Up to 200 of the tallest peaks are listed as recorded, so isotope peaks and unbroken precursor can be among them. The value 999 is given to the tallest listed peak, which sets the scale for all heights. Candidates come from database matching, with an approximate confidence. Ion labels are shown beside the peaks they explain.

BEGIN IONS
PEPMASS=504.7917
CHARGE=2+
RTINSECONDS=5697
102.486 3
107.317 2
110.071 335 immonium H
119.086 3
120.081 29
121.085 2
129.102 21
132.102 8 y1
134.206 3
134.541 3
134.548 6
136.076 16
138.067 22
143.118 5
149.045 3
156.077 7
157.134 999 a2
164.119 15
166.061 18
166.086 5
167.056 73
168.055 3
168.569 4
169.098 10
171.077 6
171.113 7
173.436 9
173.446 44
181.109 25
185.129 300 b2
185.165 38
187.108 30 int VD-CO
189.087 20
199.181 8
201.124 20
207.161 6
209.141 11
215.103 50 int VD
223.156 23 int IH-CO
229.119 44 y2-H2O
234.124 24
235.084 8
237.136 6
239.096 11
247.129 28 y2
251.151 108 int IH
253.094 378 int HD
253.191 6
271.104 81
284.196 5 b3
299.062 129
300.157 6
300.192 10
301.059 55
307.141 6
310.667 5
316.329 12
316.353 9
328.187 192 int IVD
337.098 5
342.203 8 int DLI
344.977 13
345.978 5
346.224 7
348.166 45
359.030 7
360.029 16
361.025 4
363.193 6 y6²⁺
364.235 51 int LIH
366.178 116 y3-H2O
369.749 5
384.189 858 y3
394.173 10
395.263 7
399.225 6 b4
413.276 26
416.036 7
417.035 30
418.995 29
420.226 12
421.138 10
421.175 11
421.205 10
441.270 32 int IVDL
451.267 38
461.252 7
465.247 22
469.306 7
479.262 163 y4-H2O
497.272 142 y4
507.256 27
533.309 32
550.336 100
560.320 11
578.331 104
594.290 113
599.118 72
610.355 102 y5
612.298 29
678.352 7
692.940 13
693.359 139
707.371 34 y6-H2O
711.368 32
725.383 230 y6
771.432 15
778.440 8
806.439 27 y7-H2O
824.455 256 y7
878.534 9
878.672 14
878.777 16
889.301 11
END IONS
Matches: {"AIVDLIHDI": "99%"}
Modified residues: none | Theoretical neutral mass: 1007.5651 Da | Explained intensity: 70% | Backbone bonds with an ion: 7 of 8 | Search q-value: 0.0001 | Protein match: Nuclear pore membrane glycoprotein 210 (NUP210, Q8TEM1) | Protein's organism: Homo sapiens | Measured neutral mass: 1007.569 Da

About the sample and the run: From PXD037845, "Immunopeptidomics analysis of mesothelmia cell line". Organism of origin: Homo sapiens. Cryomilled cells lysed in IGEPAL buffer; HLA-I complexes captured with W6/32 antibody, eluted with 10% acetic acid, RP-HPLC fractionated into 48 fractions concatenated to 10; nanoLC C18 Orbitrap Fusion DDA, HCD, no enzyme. The peptides were measured without protease digestion. Tandem mass spectra were obtained on Orbitrap Fusion.